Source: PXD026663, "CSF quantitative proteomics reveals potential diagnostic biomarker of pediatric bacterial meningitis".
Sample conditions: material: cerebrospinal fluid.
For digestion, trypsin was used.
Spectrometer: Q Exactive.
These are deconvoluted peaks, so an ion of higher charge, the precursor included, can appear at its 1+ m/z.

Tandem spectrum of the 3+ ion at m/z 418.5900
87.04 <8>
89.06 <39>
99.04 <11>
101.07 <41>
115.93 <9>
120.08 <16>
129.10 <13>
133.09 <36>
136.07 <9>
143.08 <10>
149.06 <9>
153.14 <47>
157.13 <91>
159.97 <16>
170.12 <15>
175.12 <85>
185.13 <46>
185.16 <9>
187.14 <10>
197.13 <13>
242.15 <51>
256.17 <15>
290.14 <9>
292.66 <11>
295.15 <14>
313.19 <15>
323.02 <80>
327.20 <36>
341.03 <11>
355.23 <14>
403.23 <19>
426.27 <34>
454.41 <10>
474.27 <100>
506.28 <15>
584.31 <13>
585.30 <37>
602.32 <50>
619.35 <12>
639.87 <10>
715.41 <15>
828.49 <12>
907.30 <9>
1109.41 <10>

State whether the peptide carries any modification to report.
No, none.

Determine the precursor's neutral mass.
From (m/z − 1.00728) × 3 we get 1252.748 Da.

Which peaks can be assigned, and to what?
{"474.27": "y4", "157.13": "a2", "175.12": "y1", "242.15": "internal-LQ", "602.32": "y5", "185.13": "b2", "101.07": "imm(Q)", "585.30": "y5-NH3", "327.20": "b4", "426.27": "b5", "403.23": "y3", "715.41": "y6", "313.19": "internal-LQA", "256.17": "b3", "355.23": "internal-LLQ", "584.31": "y5-H2O", "828.49": "y7", "292.66": "y5-H2O++", "143.08": "internal-AA", "290.14": "y2"}

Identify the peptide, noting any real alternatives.
ALAAVLLQALDR (0.99)

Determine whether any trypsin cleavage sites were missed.
It has none.

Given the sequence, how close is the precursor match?
The expected m/z is 418.5907, making the error -1.7 ppm.